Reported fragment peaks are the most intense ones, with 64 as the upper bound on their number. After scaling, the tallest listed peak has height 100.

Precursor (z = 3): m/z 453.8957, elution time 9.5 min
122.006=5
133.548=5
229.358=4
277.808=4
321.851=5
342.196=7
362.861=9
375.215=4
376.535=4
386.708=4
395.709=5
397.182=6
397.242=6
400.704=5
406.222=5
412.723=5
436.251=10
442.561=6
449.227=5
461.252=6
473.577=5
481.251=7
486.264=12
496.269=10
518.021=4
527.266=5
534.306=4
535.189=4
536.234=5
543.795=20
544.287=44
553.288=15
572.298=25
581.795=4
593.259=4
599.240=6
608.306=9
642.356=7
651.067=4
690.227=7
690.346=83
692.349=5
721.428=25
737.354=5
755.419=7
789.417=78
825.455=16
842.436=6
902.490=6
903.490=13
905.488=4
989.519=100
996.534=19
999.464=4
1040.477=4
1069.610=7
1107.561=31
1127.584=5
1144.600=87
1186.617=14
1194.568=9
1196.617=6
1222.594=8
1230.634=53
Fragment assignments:
- 397.182: y(3)
- 397.242: int. PSIV
- 486.264: y(8)-H2O++
- 543.795: y(9)++
- 553.288: y(4)
- 572.298: y(10)++
- 690.346: y(5)
- 789.417: y(6)
- 902.490: y(7)
- 989.519: y(8)
- 1230.634: y(11)
Proposed peptide: ESGPSIVHRKCF, 0.99
PTMs: none; Chemical formula: C59H94N18O17S; Calculated monoisotopic mass: 1358.6765 Da; Precursor error: -8.3 ppm; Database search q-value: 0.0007; Residues the ladder does not order: K10-F12

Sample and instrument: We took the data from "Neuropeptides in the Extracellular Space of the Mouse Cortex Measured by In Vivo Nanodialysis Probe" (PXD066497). The sample was obtained from Mus musculus. Neuropeptides in the extracellular space of mouse primary somatosensory cortex were sampled in vivo with a membrane-free silicon nanodialysis probe and analysed by LC-MS (DDA-PASEF discovery, PRM-PASEF targeted). Somatosensory cortex tissue extracts were analysed by DDA to build a spectral library and to compare peptides with local mRNA expression. No protease was used to prepare these peptides. Spectra from timsTOF Pro.